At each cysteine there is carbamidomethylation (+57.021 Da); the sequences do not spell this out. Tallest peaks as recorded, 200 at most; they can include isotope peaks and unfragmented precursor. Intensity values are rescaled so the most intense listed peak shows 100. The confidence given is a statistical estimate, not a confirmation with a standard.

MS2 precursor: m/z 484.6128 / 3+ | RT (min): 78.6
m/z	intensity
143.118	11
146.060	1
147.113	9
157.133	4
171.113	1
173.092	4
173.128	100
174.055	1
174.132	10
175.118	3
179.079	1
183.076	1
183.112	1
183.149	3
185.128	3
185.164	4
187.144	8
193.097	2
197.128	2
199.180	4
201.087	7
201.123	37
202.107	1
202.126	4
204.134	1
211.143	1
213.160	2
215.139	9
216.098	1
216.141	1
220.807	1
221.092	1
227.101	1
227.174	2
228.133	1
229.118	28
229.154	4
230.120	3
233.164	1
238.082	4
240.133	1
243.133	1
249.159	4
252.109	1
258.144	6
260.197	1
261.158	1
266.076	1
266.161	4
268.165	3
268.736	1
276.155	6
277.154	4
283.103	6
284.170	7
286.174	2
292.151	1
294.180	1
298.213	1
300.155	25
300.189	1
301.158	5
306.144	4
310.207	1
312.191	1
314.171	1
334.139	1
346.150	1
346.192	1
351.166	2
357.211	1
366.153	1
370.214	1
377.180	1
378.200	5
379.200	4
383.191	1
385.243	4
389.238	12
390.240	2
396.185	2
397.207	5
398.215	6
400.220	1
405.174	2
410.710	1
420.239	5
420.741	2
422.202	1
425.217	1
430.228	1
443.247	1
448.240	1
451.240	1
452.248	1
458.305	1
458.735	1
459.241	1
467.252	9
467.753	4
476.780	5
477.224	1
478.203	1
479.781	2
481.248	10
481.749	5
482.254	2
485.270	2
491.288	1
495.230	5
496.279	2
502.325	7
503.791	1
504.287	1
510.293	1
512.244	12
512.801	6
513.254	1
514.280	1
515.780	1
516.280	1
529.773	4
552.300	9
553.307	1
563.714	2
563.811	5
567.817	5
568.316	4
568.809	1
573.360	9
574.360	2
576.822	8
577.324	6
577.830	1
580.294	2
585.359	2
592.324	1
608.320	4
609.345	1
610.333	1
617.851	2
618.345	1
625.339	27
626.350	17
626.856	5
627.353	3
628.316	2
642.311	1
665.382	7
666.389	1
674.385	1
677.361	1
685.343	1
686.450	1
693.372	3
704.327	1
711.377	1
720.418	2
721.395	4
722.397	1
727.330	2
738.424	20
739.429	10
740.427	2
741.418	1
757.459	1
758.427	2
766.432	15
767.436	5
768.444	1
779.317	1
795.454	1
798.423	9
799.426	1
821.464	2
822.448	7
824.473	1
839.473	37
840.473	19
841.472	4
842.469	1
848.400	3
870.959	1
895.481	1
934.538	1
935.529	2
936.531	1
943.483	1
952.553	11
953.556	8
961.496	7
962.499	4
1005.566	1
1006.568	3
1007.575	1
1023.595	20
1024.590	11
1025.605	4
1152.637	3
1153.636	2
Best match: SIVEALTLLNNHK - almost certain, 99%
Modified residues: none; Chemical formula: C64H110N18O20; Matched intensity: 60%; Source protein: NADH dehydrogenase [ubiquinone] 1 alpha subcomplex assembly factor 4 (NDUFAF4, Q9P032); Organism: Homo sapiens; Stretches of unproven order: S1-I2, L9-N10
Fragment annotation:
173.128 → a2
201.123 → b2
839.473 → y7
229.118 → internal-VE
625.339 → y5
300.155 → internal-VEA
1023.595 → y9
738.424 → y6
840.473 → y7 M+1
1024.590 → y9 M+1
952.553 → y8
739.429 → y6 M+1
174.132 → a2 M+1
147.113 → y1
215.139 → internal-LT
187.144 → internal-LT-CO
576.822 → y10++
953.556 → y8 M+1
284.170 → y2
822.448 → y7-NH3
201.087 → internal-EA
398.215 → y3
577.324 → y10++ M+1
476.780 → y8++
301.158 → internal-VEA M+1
420.239 → y7++
495.230 → y4-NH3
567.817 → y10-H2O++
157.133 → internal-AL-CO
608.320 → y5-NH3
173.092 → internal-EA-CO
199.180 → internal-LL-CO
841.472 → y7 M+2
185.164 → internal-IV-CO
266.161 → y2-H2O
202.126 → b2 M+1
721.395 → y6-NH3
568.316 → y10-H2O++ M+1
268.165 → internal-ALT-H2O
1006.568 → y9-NH3
185.128 → internal-AL
230.120 → internal-VE M+1
1152.637 → y10
197.128 → internal-LT-H2O
420.741 → y7++ M+1
213.160 → internal-IV
286.174 → internal-ALT
821.464 → y7-H2O
1153.636 → y10 M+1
935.529 → y8-NH3
740.427 → y6 M+2
227.174 → internal-LL
314.171 → internal-EAL
934.538 → y8-H2O
228.133 → internal-LN
503.791 → y9-NH3++
577.830 → y10++ M+2
722.397 → y6-NH3 M+1
1007.575 → y9-NH3 M+1
300.189 → b3
842.469 → y7 M+3
936.531 → y8-NH3 M+1
674.385 → y12-NH3++
366.153 → internal-NNH
183.112 → b2-H2O
216.141 → internal-LT M+1
183.076 → internal-EA-H2O
252.109 → internal-NH

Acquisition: The sample material stems from Homo sapiens. Fragment ions were generated by HCD.